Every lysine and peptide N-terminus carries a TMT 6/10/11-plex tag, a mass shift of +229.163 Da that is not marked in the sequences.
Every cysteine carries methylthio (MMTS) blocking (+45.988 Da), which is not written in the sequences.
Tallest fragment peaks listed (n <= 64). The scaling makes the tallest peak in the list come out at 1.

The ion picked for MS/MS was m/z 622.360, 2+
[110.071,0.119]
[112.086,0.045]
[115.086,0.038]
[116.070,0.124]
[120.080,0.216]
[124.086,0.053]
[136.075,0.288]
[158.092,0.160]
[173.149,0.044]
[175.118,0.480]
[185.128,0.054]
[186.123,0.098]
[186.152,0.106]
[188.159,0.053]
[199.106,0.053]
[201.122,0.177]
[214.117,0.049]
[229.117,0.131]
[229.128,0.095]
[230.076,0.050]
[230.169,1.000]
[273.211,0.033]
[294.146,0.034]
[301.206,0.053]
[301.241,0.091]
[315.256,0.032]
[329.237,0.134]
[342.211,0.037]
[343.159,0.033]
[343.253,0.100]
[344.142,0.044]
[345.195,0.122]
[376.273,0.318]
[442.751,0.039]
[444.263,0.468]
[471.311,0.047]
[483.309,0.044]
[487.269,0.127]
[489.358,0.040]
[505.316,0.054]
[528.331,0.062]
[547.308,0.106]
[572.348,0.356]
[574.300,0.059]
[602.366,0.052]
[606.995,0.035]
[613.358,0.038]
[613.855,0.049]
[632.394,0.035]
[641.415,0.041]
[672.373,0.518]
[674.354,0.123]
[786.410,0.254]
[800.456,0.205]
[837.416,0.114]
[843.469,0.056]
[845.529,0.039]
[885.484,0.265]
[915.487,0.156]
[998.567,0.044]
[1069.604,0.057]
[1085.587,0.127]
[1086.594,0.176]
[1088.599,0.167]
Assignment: VDLDNVLAR
Assignment confidence: confident, 99%
Alternative assignments: nothing close
Modified residues: only the fixed ones
Formula: C51[13C]4H95N14[15N]O17
Bond coverage: 7 of 8
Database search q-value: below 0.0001
Precursor neutral mass: 1242.705 Da
Interpreted peaks:
imm(R-17)	112.086
y1-17	158.092
y1	175.118
internal LA	185.128
internal NV-28	186.123
internal DL-28	201.122
internal NV	214.117
internal DL	229.117
y2-17	229.128
internal DN	230.076
cleaved tag	230.169
a1	301.241
b1	329.237
y3-17	342.211
internal LDN	343.159
internal DLD	344.142
b2	444.263
y5	572.348
p-18(2+)	613.358
p-18(2+) M+1	613.855
b4	672.373
b5	786.410
y7	800.456
b6	885.484
y8	915.487
b7	998.567
b8	1069.604

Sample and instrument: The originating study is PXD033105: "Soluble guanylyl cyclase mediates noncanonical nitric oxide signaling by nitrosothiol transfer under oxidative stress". Species in the dataset: Mus musculus and Rattus norvegicus. The protease used was trypsin. The experiment used Q Exactive HF as its mass spectrometer.